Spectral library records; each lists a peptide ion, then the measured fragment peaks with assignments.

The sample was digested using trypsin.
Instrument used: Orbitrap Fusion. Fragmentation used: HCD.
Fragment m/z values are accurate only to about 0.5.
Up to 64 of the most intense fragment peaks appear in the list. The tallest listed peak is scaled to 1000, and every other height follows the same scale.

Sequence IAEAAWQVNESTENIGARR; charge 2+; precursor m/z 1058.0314
129.09 -> 181
157.01 -> 99 a(2) or y(1)-H2O
175.04 -> 559 y(1)
199.11 -> 113
201.04 -> 168
227.08 -> 90
235.10 -> 135
246.23 -> 86
272.17 -> 118
343.19 -> 145
385.20 -> 111 b(4)
442.27 -> 213 y(4)-NH3
444.25 -> 89
456.19 -> 277 b(5)
500.20 -> 92
614.26 -> 117 a(6)
636.64 -> 141
642.35 -> 140 b(6)
657.26 -> 96
671.29 -> 99
686.34 -> 245 y(6)
705.27 -> 136
716.35 -> 136
745.33 -> 176
770.30 -> 149 b(7)
789.40 -> 128
799.66 -> 151
821.96 -> 158
830.32 -> 235 y(14) 2+
837.84 -> 247
844.55 -> 245
869.34 -> 176 b(8)
870.45 -> 165
901.50 -> 683 y(16) 2+
902.46 -> 252
935.99 -> 587
955.15 -> 497
982.14 -> 220
986.70 -> 206
1036.00 -> 348
1040.63 -> 247
1049.25 -> 1000 parent-H2O 2+
1049.95 -> 557 parent-NH3 2+
1112.32 -> 143 b(10)
1126.55 -> 206
1127.53 -> 231
1137.06 -> 149
1168.73 -> 353
1169.68 -> 280
1207.52 -> 116
1229.56 -> 304 y(11)-NH3
1248.95 -> 118
1261.44 -> 92
1271.62 -> 148
1277.70 -> 92
1328.69 -> 189 y(12)-NH3
1338.66 -> 235
1339.54 -> 276
1340.71 -> 213
1341.75 -> 122
1392.39 -> 90
1456.67 -> 224 y(13)-NH3
1457.67 -> 99 y(13)-NH3 isotope
1473.73 -> 91 y(13)
Conf.: confident

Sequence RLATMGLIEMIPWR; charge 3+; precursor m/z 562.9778
129.09 -> 17 a(1)
133.08 -> 17
143.07 -> 17
157.03 -> 24 y(1)-H2O
175.04 -> 126 y(1)
199.17 -> 36
215.09 -> 73
217.13 -> 54
229.65 -> 176 y(3) 2+
243.07 -> 116
261.13 -> 38
284.17 -> 48
301.21 -> 21
315.56 -> 42 b(6) 2+
344.14 -> 23 y(2)-NH3
361.16 -> 55 y(2)
372.29 -> 71 b(7) 2+
374.21 -> 24
428.89 -> 55 b(8) 2+
441.19 -> 129 y(3)-NH3
442.32 -> 80
458.16 -> 745 y(3)
459.24 -> 154 y(3) isotope
493.33 -> 45 b(9) 2+
545.31 -> 25 a(5)
571.31 -> 263 y(4)
572.29 -> 75 y(4) isotope
573.30 -> 47
589.33 -> 30
600.25 -> 20
602.25 -> 24 a(6)
630.28 -> 565 b(6)
631.27 -> 128 b(6) isotope
684.36 -> 18
685.35 -> 19
702.31 -> 534 y(5)
703.32 -> 167 y(5) isotope
715.37 -> 287 a(7)
716.32 -> 78
743.33 -> 1000 b(7)
744.34 -> 302 b(7) isotope
813.38 -> 89 y(6)-H2O
828.45 -> 110 a(8)
831.34 -> 726 y(6)
832.33 -> 265 y(6) isotope
856.43 -> 198 b(8)
857.42 -> 88 b(8) isotope
944.37 -> 159 y(7)
945.39 -> 58 y(7) isotope
957.44 -> 36
985.48 -> 274 b(9)
986.47 -> 122 b(9) isotope
987.49 -> 22
1088.54 -> 25
1089.58 -> 11
1114.64 -> 15
1116.48 -> 153 b(10)
1117.52 -> 75 b(10) isotope
1201.57 -> 22
1229.61 -> 26 b(11)
1230.59 -> 18 b(11) isotope
Conf.: confident

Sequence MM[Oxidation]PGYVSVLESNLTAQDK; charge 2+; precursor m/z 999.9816
129.05 -> 1000 y(1)-H2O
136.08 -> 708 imm Y
175.14 -> 364
187.07 -> 346
198.10 -> 637
199.14 -> 353
215.14 -> 302
237.16 -> 383
251.10 -> 291 a(2)
262.19 -> 299 y(2)
263.16 -> 289
279.11 -> 432 b(2)
318.10 -> 465
389.25 -> 326
417.26 -> 442
430.20 -> 338
510.35 -> 270
560.26 -> 283 y(10) 2+
568.19 -> 778 a(5)
570.14 -> 235
571.23 -> 228
597.30 -> 237
620.23 -> 387
621.36 -> 246
659.24 -> 296
699.15 -> 228
733.47 -> 237
734.21 -> 279
741.61 -> 248
756.60 -> 264
819.49 -> 504
820.34 -> 293
829.98 -> 291
860.81 -> 432 y(16) 2+
861.50 -> 301
876.39 -> 363 y(8)
967.44 -> 245
968.43 -> 368
978.34 -> 342
993.51 -> 387
994.26 -> 286
1005.62 -> 475 y(9)
1006.56 -> 307 y(9) isotope
1019.47 -> 590
1020.48 -> 440
1082.57 -> 346
1115.39 -> 256
1118.62 -> 762 y(10)
1127.49 -> 290
1137.44 -> 319
1143.30 -> 255
1190.57 -> 249
1210.70 -> 235 b(11)
1217.40 -> 382
1221.67 -> 728
1222.78 -> 315
1274.59 -> 254
1279.89 -> 250
1304.61 -> 805 y(12)
1305.73 -> 356 y(12) isotope
1311.53 -> 284
1403.77 -> 499 y(13)
1404.79 -> 396 y(13) isotope
1720.84 -> 506 y(16)
Conf.: probable
Other candidates: M[Oxidation]MPGYVSVLESNLTAQDK, unlikely

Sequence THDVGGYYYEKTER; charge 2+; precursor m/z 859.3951
129.12 -> 188
147.14 -> 99
167.09 -> 96
175.09 -> 160 y(1)
195.13 -> 119
222.15 -> 136
239.09 -> 692 b(2)
240.11 -> 190
244.12 -> 94
245.15 -> 111
246.20 -> 249
354.06 -> 684 b(3)
355.04 -> 140 b(3) isotope
357.05 -> 135
359.23 -> 488
372.11 -> 112
374.10 -> 171
425.20 -> 143 a(4)
453.13 -> 198 b(4)
468.17 -> 194
469.27 -> 112
484.11 -> 146
488.31 -> 328
502.11 -> 507
513.33 -> 140
556.16 -> 215
567.24 -> 136 b(6)
587.24 -> 337
597.25 -> 356
615.26 -> 1000
617.30 -> 515
669.37 -> 517
670.13 -> 241
675.87 -> 407
686.31 -> 284
714.22 -> 660
723.58 -> 155
732.31 -> 141
733.37 -> 394
734.36 -> 117
757.24 -> 206
816.45 -> 683
842.42 -> 544
851.08 -> 377
986.48 -> 112
988.47 -> 83 y(7)
989.40 -> 101
1021.53 -> 65
1089.49 -> 271
1090.50 -> 67
1092.49 -> 66
1113.21 -> 107
1208.51 -> 175 y(9)
1209.44 -> 107 y(9) isotope
1241.57 -> 145
1265.54 -> 518 y(10)
1266.49 -> 521
1267.61 -> 126
1364.60 -> 279 y(11)
1365.60 -> 214 y(11) isotope
1366.64 -> 73
1479.60 -> 494 y(12)
1480.71 -> 331 y(12) isotope
1481.60 -> 157
Conf.: confident

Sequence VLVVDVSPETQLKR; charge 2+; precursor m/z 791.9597
129.04 -> 163
136.05 -> 160
171.21 -> 126
175.09 -> 229 y(1)
185.14 -> 498 a(2)
199.11 -> 137
213.10 -> 1000 b(2)
214.21 -> 157
215.17 -> 128
232.10 -> 123
267.26 -> 127
298.22 -> 78
312.20 -> 705 b(3)
313.20 -> 137
314.16 -> 253
369.31 -> 212
383.25 -> 154 a(4)
401.26 -> 81
411.21 -> 85 b(4)
413.24 -> 69
417.54 -> 72
427.27 -> 194
480.05 -> 135
526.30 -> 343 b(5)
527.34 -> 99
549.19 -> 70
586.68 -> 121
587.45 -> 85
598.47 -> 159
636.44 -> 334 y(11) 2+
643.40 -> 183
644.38 -> 104
645.49 -> 119 y(5)
685.69 -> 146
686.46 -> 188
756.36 -> 122 y(6)-H2O
757.44 -> 97
760.10 -> 135
783.14 -> 121 parent-H2O 2+
871.48 -> 779 y(7)
872.41 -> 392 y(7) isotope
873.47 -> 123
919.34 -> 158
920.43 -> 254 b(9)-H2O
921.43 -> 138 b(9)-H2O isotope
958.46 -> 882 y(8)
959.45 -> 511 y(8) isotope
960.47 -> 141
1013.52 -> 81
1032.55 -> 95
1033.59 -> 147
1057.53 -> 424 y(9)
1058.61 -> 292 y(9) isotope
1172.58 -> 792 y(10)
1173.57 -> 503 y(10) isotope
1174.60 -> 159
1214.61 -> 241
1215.61 -> 160
1271.68 -> 526 y(11)
1272.68 -> 391 y(11) isotope
1273.64 -> 124
1351.73 -> 95
1370.73 -> 188 y(12)
1371.75 -> 212
Conf.: confident